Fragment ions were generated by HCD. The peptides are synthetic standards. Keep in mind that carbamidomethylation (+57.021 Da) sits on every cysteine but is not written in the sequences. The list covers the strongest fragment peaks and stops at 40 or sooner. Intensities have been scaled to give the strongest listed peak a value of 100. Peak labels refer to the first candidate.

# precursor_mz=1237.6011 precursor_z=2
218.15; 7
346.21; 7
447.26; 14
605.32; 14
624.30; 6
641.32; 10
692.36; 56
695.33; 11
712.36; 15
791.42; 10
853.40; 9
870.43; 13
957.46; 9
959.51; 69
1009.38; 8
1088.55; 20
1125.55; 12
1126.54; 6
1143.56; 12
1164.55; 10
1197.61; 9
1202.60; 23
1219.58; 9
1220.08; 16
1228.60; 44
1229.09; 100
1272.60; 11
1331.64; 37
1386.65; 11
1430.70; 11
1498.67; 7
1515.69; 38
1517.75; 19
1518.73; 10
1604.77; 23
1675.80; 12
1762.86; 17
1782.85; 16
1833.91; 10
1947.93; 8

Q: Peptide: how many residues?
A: Residues: 25.

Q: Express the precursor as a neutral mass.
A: 2473.188 Da, where the mass equals 2 times (m/z − 1.00728).

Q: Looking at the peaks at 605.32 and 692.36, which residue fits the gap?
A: Here the gap is 87.04, a match for serine (S) with its residue mass of 87.03.

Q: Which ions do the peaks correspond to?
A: y2 218.15; y3 346.21; y4 447.26; y6 605.32; b6-NH3 624.30; b6 641.32; y7 692.36; b7-NH3 695.33; b7 712.36; y8 791.42; b9-NH3 853.40; b9 870.43; b10 957.46; y10 959.51; y11 1088.55; b12-H2O 1125.55; b12-NH3 1126.54; b12 1143.56; y12 1202.60; precursor-H2O²⁺ 1228.60; precursor-NH3²⁺ 1229.09; b13 1272.60; y13 1331.64; b14 1386.65; y14 1430.70; b15-NH3 1498.67; b15 1515.69; y15 1517.75; y16 1604.77; y17 1675.80; y18 1762.86; b18 1782.85; y19 1833.91; y20 1947.93

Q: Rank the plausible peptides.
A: IGENLNASASSVENEPAVSSATQAK
Posterior probability: 0.99

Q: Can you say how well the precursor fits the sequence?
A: Computed m/z 1237.6039, giving -2.3 ppm error.